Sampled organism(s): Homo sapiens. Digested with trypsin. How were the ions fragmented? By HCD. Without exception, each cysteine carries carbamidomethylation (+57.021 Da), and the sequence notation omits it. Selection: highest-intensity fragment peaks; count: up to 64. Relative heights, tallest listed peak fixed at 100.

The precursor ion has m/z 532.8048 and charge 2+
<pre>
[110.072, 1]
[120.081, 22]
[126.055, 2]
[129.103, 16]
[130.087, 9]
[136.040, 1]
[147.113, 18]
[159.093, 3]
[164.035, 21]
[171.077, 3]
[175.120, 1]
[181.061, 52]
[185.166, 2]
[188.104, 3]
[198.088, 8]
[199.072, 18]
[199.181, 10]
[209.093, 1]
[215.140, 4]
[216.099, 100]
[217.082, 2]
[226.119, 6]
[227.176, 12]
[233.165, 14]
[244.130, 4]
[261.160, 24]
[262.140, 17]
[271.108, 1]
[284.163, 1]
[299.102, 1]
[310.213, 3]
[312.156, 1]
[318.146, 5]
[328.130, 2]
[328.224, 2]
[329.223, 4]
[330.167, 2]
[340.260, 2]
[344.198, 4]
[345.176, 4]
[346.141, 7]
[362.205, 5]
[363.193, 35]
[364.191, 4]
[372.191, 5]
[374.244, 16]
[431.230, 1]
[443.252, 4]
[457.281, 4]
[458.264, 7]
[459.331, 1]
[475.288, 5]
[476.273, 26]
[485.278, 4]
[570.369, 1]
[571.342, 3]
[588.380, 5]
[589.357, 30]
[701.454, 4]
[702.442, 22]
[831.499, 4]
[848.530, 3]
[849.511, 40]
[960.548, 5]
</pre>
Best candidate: SQFLLLTN(deam)K
Conf.: high, 99%
PTMs: deamidation on N8 | Calculated monoisotopic mass: 1063.5914 Da | Protein: Poly(A)-specific ribonuclease PNLDC1 (PNLDC1, Q8NA58) | Position in protein: 456-464 | Organism: Homo sapiens | Observed mass: 1063.595 Da
Fragment assignments: 120.08: Imm-F, 129.10: y1-H2O, 130.09: y1-NH3, 147.11: y1, 188.10: a2, 198.09: b2-H2O, 199.07: b2-NH3, 199.18: LL-CO internal, 215.14: LT internal, 216.10: b2, 217.08: TN(deam) internal, 227.18: LL internal, 233.17: FL-CO internal, 244.13: y2-H2O, 261.16: FL internal, 262.14: y2, 310.21: LLT-H2O internal, 312.16: LTN(deam)-H2O internal, 328.22: LLT internal, 330.17: LTN(deam) internal, 340.26: LLL internal, 345.18: y3-H2O, 346.14: b3-NH3, 374.24: FLL internal, 443.25: LLTN(deam) internal, 458.26: y4-H2O, 476.27: y4, 571.34: y5-H2O, 589.36: y5, 702.44: y6, 831.50: y7-H2O, 849.51: y7, 960.55: y8-NH3